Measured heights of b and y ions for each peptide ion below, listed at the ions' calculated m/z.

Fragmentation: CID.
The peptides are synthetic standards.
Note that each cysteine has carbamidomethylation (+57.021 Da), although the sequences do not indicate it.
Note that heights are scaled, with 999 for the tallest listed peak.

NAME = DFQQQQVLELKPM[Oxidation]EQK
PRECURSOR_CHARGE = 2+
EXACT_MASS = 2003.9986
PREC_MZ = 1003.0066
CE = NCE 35
|m/z|norm. int.|ion|
|:---|:---|:---|
|391.16|39|b3|
|404.21|37|y3|
|509.77|4|y8²⁺|
|519.22|76|b4|
|551.25|35|y4|
|566.31|70|y9²⁺|
|647.28|103|b5|
|648.30|999|y5|
|679.36|19|b11²⁺|
|743.90|65|y12²⁺|
|775.34|117|b6|
|776.40|535|y6|
|801.40|2|b13²⁺|
|807.93|74|y13²⁺|
|871.96|75|y14²⁺|
|874.41|347|b7|
|889.48|398|y7|
|929.95|29|b15²⁺|
|945.49|950|y15²⁺|
|987.49|160|b8|
|1018.52|227|y8|
|1116.53|314|b9|
|1131.61|502|y9|
|1229.62|388|b10|
|1230.68|386|y10|
|1357.71|25|b11|
|1358.73|170|y11|
|1454.76|16|b12|
|1486.79|72|y12|
|1601.80|12|b13|
|1614.85|22|y13|
|1730.84|78|b14|
|1858.90|24|b15|
$$$$

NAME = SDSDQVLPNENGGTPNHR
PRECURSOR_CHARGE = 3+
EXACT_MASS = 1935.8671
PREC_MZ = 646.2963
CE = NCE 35
|m/z|norm. int.|ion|
|:---|:---|:---|
|203.07|23|b2|
|262.14|15|y4²⁺|
|290.10|14|b3|
|312.18|11|y2|
|341.17|19|y6²⁺|
|369.69|12|y7²⁺|
|405.13|46|b4|
|426.22|32|y3|
|426.71|30|y8²⁺|
|491.23|21|y9²⁺|
|523.27|84|y4|
|533.18|93|b5|
|548.25|24|y10²⁺|
|596.78|999|y11²⁺|
|624.32|59|y5|
|632.25|231|b6|
|653.32|249|y12²⁺|
|681.34|16|y6|
|702.85|501|y13²⁺|
|738.36|40|y7|
|745.34|128|b7|
|766.88|199|y14²⁺|
|824.40|165|y15²⁺|
|842.39|17|b8|
|852.41|45|y8|
|867.91|325|y16²⁺|
|956.43|3|b9|
|981.45|15|y9|
|1085.47|4|b10|
|1095.49|9|y10|
|1192.55|3|y11|
|1199.52|2|b11|
|1305.63|1|y12|
$$$$

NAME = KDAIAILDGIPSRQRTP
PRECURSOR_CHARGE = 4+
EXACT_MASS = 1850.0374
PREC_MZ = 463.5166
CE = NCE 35
|m/z|norm. int.|ion|
|:---|:---|:---|
|158.09|2|b3²⁺|
|187.11|6|y3²⁺|
|217.12|6|y2|
|244.13|8|b2|
|250.15|6|b5²⁺|
|251.14|4|y4²⁺|
|281.16|18|y7³⁺|
|306.69|50|b6²⁺|
|315.17|9|b3|
|318.85|7|y8³⁺|
|329.19|7|y5²⁺|
|337.86|8|y9³⁺|
|363.23|167|b7²⁺|
|373.22|15|y3|
|376.20|50|y10³⁺|
|421.24|338|y7²⁺|
|428.25|86|b4|
|449.26|62|b9²⁺|
|451.59|149|y12³⁺|
|475.27|11|y13³⁺|
|477.78|37|y8²⁺|
|499.29|194|b5|
|501.28|15|y4|
|505.80|37|b10²⁺|
|506.29|259|y9²⁺|
|545.65|19|b15³⁺|
|554.32|34|b11²⁺|
|563.80|999|y10²⁺|
|574.99|17|y16³⁺|
|579.33|20|b16³⁺|
|612.37|521|b6|
|620.34|404|y11²⁺|
|657.38|19|y5|
|675.89|1|b13²⁺|
|676.89|17|y12²⁺|
|712.40|8|y13²⁺|
|725.46|35|b7|
|744.41|4|y6|
|804.47|2|y15²⁺|
|840.48|3|b8|
|841.46|2|y7|
|868.49|1|b16²⁺|
|897.50|21|b9|
|1010.59|2|b10|
|1011.57|1|y9|
$$$$

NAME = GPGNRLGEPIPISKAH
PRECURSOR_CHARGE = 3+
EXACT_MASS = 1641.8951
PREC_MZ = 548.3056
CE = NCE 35
|m/z|norm. int.|ion|
|:---|:---|:---|
|155.08|1|b2|
|156.08|11|y1|
|178.11|1|y3²⁺|
|212.10|7|b3|
|227.11|22|y2|
|278.17|3|y5²⁺|
|298.17|9|b6²⁺|
|326.68|654|b7²⁺|
|326.69|654|y6²⁺|
|355.21|17|y3|
|383.23|16|y7²⁺|
|391.20|22|b8²⁺|
|431.76|81|y8²⁺|
|439.73|177|b9²⁺|
|442.24|102|y4|
|482.25|192|b5|
|496.27|999|b10²⁺|
|496.28|999|y9²⁺|
|524.79|48|y10²⁺|
|544.80|2|b11²⁺|
|555.32|28|y5|
|581.33|18|y11²⁺|
|595.33|20|b6|
|601.34|24|b12²⁺|
|644.85|16|b13²⁺|
|652.35|790|b7|
|652.38|790|y6|
|659.39|30|y12²⁺|
|716.41|16|y13²⁺|
|744.42|91|b15²⁺|
|744.92|91|y14²⁺|
|765.46|29|y7|
|781.40|137|b8|
|793.44|6|y15²⁺|
|862.51|22|y8|
|878.45|10|b9|
|991.53|241|b10|
|991.56|241|y9|
|1161.66|1|y11|
$$$$

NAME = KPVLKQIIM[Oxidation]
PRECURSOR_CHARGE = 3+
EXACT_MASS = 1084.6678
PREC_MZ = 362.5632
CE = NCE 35
|m/z|norm. int.|ion|
|:---|:---|:---|
|163.12|1|b3²⁺|
|166.05|385|y1|
|219.66|3|b4²⁺|
|226.15|25|b2|
|279.14|156|y2|
|283.70|14|b5²⁺|
|325.22|37|b3|
|347.73|34|b6²⁺|
|381.23|11|y6²⁺|
|392.22|12|y3|
|404.28|299|b7²⁺|
|430.77|15|y7²⁺|
|438.31|96|b4|
|460.82|999|b8²⁺|
|479.29|9|y8²⁺|
|520.28|9|y4|
|566.40|11|b5|
|648.37|12|y5|
|694.46|3|b6|
|807.55|2|b7|
$$$$

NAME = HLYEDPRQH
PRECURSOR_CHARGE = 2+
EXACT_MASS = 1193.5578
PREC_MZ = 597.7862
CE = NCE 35
|m/z|norm. int.|ion|
|:---|:---|:---|
|251.15|144|b2|
|269.15|1|y4²⁺|
|272.13|1|b4²⁺|
|284.14|3|y2|
|329.65|1|b5²⁺|
|378.17|1|b6²⁺|
|391.18|3|y6²⁺|
|414.21|23|b3|
|440.24|7|y3|
|456.22|4|b7²⁺|
|472.71|9|y7²⁺|
|520.25|27|b8²⁺|
|529.26|130|y8²⁺|
|537.29|999|y4|
|543.26|31|b4|
|652.32|24|y5|
|658.28|723|b5|
|755.34|4|b6|
|781.36|31|y6|
|911.44|8|b7|
|944.42|196|y7|
|1039.50|25|b8|
|1057.51|17|y8|
$$$$

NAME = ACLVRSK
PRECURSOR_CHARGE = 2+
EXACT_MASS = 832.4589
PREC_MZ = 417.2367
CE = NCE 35
|m/z|norm. int.|ion|
|:---|:---|:---|
|147.11|35|y1|
|232.08|358|b2|
|234.14|43|y2|
|245.16|9|y4²⁺|
|300.67|10|b5²⁺|
|301.70|28|y5²⁺|
|344.18|16|b6²⁺|
|345.16|137|b3|
|381.72|558|y6²⁺|
|390.25|590|y3|
|444.23|25|b4|
|489.31|535|y4|
|600.33|69|b5|
|602.40|999|y5|
|687.36|88|b6|
|762.43|18|y6|
$$$$

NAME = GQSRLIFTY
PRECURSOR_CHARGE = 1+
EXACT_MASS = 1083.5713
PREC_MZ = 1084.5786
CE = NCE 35
|m/z|norm. int.|ion|
|:---|:---|:---|
|429.22|780|b4|
|430.20|44|y3|
|542.30|394|b5|
|543.28|27|y4|
|655.39|403|b6|
|656.37|55|y5|
|802.46|609|b7|
|812.47|262|y6|
|899.50|435|y7|
|903.50|999|b8|
|1027.56|50|y8|
$$$$

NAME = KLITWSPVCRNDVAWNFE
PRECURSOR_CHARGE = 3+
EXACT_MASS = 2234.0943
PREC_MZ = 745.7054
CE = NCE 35
|m/z|norm. int.|ion|
|:---|:---|:---|
|242.19|2|b2|
|295.13|94|y2|
|355.27|12|b3|
|365.22|1|b6²⁺|
|409.17|104|y3|
|413.74|6|b7²⁺|
|456.32|6|b4|
|463.28|4|b8²⁺|
|543.29|10|b9²⁺|
|595.25|125|y4|
|621.34|29|b10²⁺|
|642.40|42|b5|
|655.78|25|y10²⁺|
|666.29|109|y5|
|678.37|27|b11²⁺|
|705.32|14|y11²⁺|
|729.43|37|b6|
|735.88|46|b12²⁺|
|765.36|14|y6|
|785.41|516|b13²⁺|
|797.36|36|y13²⁺|
|820.93|782|b14²⁺|
|826.48|4|b7|
|880.38|11|y7|
|890.40|18|y14²⁺|
|913.97|999|b15²⁺|
|925.55|10|b8|
|940.92|52|y15²⁺|
|970.99|986|b16²⁺|
|994.43|11|y8|
|997.46|9|y16²⁺|
|1044.53|635|b17²⁺|
|1054.01|18|y17²⁺|
|1085.58|8|b9|
|1150.53|4|y9|
|1241.68|1|b10|
|1310.56|3|y10|
|1355.73|1|b11|
|1409.63|1|y11|
|1470.75|1|b12|
|1506.68|1|y12|
$$$$

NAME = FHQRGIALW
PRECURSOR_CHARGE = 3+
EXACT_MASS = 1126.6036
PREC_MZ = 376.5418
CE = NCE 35
|m/z|norm. int.|ion|
|:---|:---|:---|
|143.07|1|b2²⁺|
|205.10|127|y1|
|207.10|1|b3²⁺|
|285.13|3|b2|
|285.15|3|b4²⁺|
|318.18|5|y2|
|358.22|2|y6²⁺|
|389.22|1|y3|
|405.72|44|b7²⁺|
|413.19|2|b3|
|422.25|1|y7²⁺|
|462.26|999|b8²⁺|
|490.77|7|y8²⁺|
|559.32|1|y5|
|569.29|1|b4|
|626.32|1|b5|
|715.42|1|y6|
|739.40|1|b6|
|810.44|3|b7|
$$$$

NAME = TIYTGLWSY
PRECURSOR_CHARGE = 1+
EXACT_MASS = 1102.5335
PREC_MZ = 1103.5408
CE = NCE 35
|m/z|norm. int.|ion|
|:---|:---|:---|
|378.20|12|b3|
|455.19|86|y3|
|479.25|12|b4|
|536.27|52|b5|
|568.28|41|y4|
|625.30|57|y5|
|649.36|393|b6|
|726.35|426|y6|
|835.43|999|b7|
|889.41|889|y7|
|922.47|731|b8|
|1002.49|2|y8|
$$$$

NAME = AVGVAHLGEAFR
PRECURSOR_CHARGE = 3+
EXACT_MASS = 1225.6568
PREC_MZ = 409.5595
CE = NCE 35
|m/z|norm. int.|ion|
|:---|:---|:---|
|171.11|999|b2|
|175.12|8|y1|
|197.12|2|y3²⁺|
|228.13|60|b3|
|261.64|1|y4²⁺|
|268.15|5|b6²⁺|
|290.15|1|y5²⁺|
|322.19|12|y2|
|324.70|16|b7²⁺|
|327.20|118|b4|
|346.69|36|y6²⁺|
|353.21|36|b8²⁺|
|393.22|29|y3|
|398.24|16|b5|
|415.22|36|y7²⁺|
|417.73|10|b9²⁺|
|453.25|8|b10²⁺|
|500.27|208|y9²⁺|
|522.27|19|y4|
|535.30|18|b6|
|578.32|177|y11²⁺|
|579.29|75|y5|
|648.38|1|b7|
|692.37|30|y6|
|705.40|1|b8|
|829.43|2|y7|
|834.45|1|b9|
|900.47|2|y8|
$$$$

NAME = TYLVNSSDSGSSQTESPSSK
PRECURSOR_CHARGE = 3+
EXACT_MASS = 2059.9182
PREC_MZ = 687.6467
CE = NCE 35
|m/z|norm. int.|ion|
|:---|:---|:---|
|234.14|27|y2|
|253.13|12|y5²⁺|
|265.12|262|b2|
|321.18|26|y3|
|378.20|260|b3|
|418.23|156|y4|
|432.21|60|y8²⁺|
|477.27|298|b4|
|505.26|226|y5|
|591.27|177|y12²⁺|
|591.31|177|b5|
|634.30|276|y6|
|678.35|999|b6|
|692.30|16|y14²⁺|
|735.35|193|y7|
|735.81|193|y15²⁺|
|765.38|105|b7|
|842.37|191|y17²⁺|
|863.41|58|y8|
|880.40|64|b8|
|950.44|34|y9|
|967.44|17|b9|
|1024.46|46|b10|
|1037.47|36|y10|
|1111.49|10|b11|
|1181.53|22|y12|
|1198.52|27|b12|
$$$$